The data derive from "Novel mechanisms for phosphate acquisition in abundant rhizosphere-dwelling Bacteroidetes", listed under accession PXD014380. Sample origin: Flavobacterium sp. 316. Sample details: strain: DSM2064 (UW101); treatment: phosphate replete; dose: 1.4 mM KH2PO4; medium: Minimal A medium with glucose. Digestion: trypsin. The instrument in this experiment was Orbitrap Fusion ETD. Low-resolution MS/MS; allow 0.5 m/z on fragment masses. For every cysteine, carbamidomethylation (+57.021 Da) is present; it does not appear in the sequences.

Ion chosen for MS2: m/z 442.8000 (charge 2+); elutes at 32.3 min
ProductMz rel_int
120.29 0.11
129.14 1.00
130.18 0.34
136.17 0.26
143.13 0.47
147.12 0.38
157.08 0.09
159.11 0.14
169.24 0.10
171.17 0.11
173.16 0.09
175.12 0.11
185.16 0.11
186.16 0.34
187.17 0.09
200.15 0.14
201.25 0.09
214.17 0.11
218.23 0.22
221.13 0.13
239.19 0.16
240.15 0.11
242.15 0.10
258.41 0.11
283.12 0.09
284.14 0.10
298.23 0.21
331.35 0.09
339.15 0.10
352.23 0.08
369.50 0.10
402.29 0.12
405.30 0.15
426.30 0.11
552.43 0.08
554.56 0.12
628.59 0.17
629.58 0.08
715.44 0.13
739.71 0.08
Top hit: KQILALAK
Confidence: 50%
Runners-up: KQIIALAK (50%)
I/L variants: identical fragment masses.
Precursor neutral mass: 883.585 Da
Fragment assignments under the best match: y1-H2O at 129.14, y1 at 147.12, y2-H2O at 200.15, y2 at 218.23, b2-H2O at 239.19, y5^2 at 258.41, y3 at 331.35, b3-H2O at 352.23, y4 at 402.29, b5 at 554.56, y6 at 628.59, y6 M+1 at 629.58, y7-NH3 at 739.71